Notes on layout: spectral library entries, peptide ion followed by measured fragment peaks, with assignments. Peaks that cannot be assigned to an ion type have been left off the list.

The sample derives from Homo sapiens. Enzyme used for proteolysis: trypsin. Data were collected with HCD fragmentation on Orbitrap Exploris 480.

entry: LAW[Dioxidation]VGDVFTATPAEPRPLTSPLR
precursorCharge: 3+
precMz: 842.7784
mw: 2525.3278
peaks:
  1013.038: 100  # y19++
  877.481: 85  # y16++
  403.195: 75  # b3
  927.012: 43  # y17++
  518.814: 40  # y9++
  803.943: 35  # y15++
  1062.577: 35  # y20++
  985.025: 25  # y18++ M+1
  185.128: 23  # b2
  667.381: 21  # y12++
  717.904: 18  # y13++
  753.419: 17  # y14++
  175.118: 17  # y1
  984.526: 17  # y18++
  157.133: 16  # a2
  290.150: 9  # int(W[Dioxidation]V-CO)
  290.112: 9  # int(AW[Dioxidation])
  1316.720: 8  # y12-NH3
  1163.086: 8  # y21-NH3++
  490.189: 8  # int(W[Dioxidation]VGD)
  375.200: 7  # a3
  502.264: 7  # b4
  318.143: 7  # int(W[Dioxidation]V)
  272.124: 6  # int(VGD)
  1019.585: 6  # y9-NH3
  474.269: 5  # a4
  658.863: 5  # y12-NH3++
  674.308: 5  # b6
  783.466: 5  # y7
  120.080: 5  # immonium F
Match probability: 0.90

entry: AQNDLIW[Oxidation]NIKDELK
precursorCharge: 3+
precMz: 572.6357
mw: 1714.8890
peaks:
  129.102: 100  # y1-H2O
  1061.560: 94  # y8
  343.161: 87  # int(NDL)
  147.113: 81  # y1
  200.102: 78  # b2
  183.076: 66  # b2-NH3
  230.076: 64  # int(ND)
  130.086: 58  # y1-NH3
  859.489: 52  # y7
  260.196: 47  # y2
  632.359: 47  # y5
  531.282: 43  # y8++
  587.824: 34  # y9++
  1174.651: 34  # y9
  504.265: 33  # y4
  758.904: 28  # y12++
  201.124: 28  # int(DL-CO)
  745.439: 22  # y6
  202.081: 21  # int(ND-CO)
  644.369: 18  # y10++
  371.227: 18  # y3-H2O
  229.118: 16  # int(DL)
  317.126: 16  # int(W[Oxidation]N)
  814.420: 16  # y13-NH3++
Match probability: 0.90